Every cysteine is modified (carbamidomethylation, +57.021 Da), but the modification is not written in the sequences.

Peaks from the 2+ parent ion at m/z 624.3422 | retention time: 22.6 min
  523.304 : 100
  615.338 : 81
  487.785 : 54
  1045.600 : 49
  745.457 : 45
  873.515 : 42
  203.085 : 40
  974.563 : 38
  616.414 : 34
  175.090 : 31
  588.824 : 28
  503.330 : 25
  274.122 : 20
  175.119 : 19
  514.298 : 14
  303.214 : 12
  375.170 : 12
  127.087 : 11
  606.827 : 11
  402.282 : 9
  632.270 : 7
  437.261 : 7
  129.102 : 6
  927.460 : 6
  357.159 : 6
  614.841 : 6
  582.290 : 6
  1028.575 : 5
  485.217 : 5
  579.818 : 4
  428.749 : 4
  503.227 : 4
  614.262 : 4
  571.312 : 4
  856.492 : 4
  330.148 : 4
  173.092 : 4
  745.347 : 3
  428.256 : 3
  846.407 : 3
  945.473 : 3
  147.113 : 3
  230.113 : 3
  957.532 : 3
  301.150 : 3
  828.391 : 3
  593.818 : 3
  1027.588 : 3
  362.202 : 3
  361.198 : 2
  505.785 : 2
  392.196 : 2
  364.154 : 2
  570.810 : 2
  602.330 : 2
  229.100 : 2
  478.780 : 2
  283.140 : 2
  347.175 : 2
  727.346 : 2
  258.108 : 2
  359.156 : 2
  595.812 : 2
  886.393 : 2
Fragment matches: y1 +R (175.12), y2 +K (303.21), y3 +V (402.28), y4 +T (503.33), y5 +L (616.41), y6 +E (745.46), y7 +Q (873.52), y7²⁺ (437.26), y8 +T (974.56), y8²⁺ (487.79), y9 +A (1045.60), y9²⁺ (523.30), y10²⁺ +M (588.82), b2 +AM (203.09), b3 +A (274.12), b4 +T (375.17), b5 +Q (503.23), b6 +E (632.27), b8 +LT (846.41), b9 +V (945.47), y7-NH3 (856.49), y7-H2O²⁺ (428.26), y7-NH3²⁺ (428.75), y8-NH3 (957.53), y8-H2O²⁺ (478.78), y9-H2O (1027.59), y9-NH3 (1028.58), y9-H2O²⁺ (514.30), y10-H2O²⁺ (579.82), b4-H2O (357.16), b5-H2O (485.22), b6-H2O (614.26), b7-H2O (727.35), b8-H2O (828.39), b9-H2O (927.46), a2 (175.09), a4 (347.18), prec-H2O²⁺ (615.34), internal-AT (173.09), internal-TQ (230.11), internal-QE (258.11), internal-ATQ-H2O (283.14), internal-ATQ (301.15), internal-TQE (359.16)
Sequence: AMATQELTVKR
Est. probability: 0.99
Modifications: none | Theoretical neutral mass: 1246.6704 Da | Matched intensity: 90% | Neutral mass: 1246.670 Da | Stretches of unproven order: none

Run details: Fragmented using HCD. These are synthetic peptides, not a digest.